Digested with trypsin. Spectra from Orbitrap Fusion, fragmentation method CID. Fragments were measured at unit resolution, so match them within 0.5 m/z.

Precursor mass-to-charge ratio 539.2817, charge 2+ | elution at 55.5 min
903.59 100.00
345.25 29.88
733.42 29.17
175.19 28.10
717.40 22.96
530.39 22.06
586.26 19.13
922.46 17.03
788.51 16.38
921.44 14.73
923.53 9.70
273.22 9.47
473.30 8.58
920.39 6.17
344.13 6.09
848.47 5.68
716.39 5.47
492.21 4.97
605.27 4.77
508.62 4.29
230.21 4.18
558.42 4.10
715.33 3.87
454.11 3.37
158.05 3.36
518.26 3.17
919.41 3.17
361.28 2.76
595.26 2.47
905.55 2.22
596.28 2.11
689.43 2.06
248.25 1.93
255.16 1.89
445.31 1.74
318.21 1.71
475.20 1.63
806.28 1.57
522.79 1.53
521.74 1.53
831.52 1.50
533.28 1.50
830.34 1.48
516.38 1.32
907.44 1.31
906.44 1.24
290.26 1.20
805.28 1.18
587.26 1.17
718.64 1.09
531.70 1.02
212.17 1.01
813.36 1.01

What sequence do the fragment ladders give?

The neutral mass is 1076.549 Da for the 2+ precursor at m/z 539.2817.

The y ladder begins at 19.018 (water plus a proton) and is read from the C-terminus:
y1 175.19: +156.17 = R
y? 361.28: +186.09 = a gap that fits W, or A + D, or E + G, or S + V (order open)
y? 492.21: +130.93 = M
y? 605.27: +113.06 = L/I
y? 733.42: +128.15 = Q
What remains between the final y ion and the whole peptide (MH+)? 344.14 = D with the terminal +229.16

The b ladder begins at 1.007 (a proton) and is read from the N-terminus:
b1 345.25: +344.24 = D with the terminal +229.16
b2 473.30: +128.05 = Q
b3 586.26: +112.96 = L/I
b4 717.40: +131.14 = M
b5 788.51: +71.11 = A
b6 903.59: +115.08 = D
MH+ minus water minus the last b ion: 155.96 = R

(+229.16)-DQLMADR, calculated mass 1076.549 Da, is the peptide that was matched. Caveat: nothing in these steps tells L from I.

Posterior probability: 0.99
Assigned peaks: 175.19 y1; 361.28 y3; 492.21 y4; 605.27 y5; 733.42 y6; 345.25 b1; 473.30 b2; 586.26 b3; 717.40 b4; 788.51 b5; 903.59 b6; 158.05 y1-NH3; 273.22 y2-NH3; 344.13 y3-NH3; 715.33 y6-H2O; 716.39 y6-NH3; 558.42 a3; 689.43 a4; 530.39 parent-H2O²⁺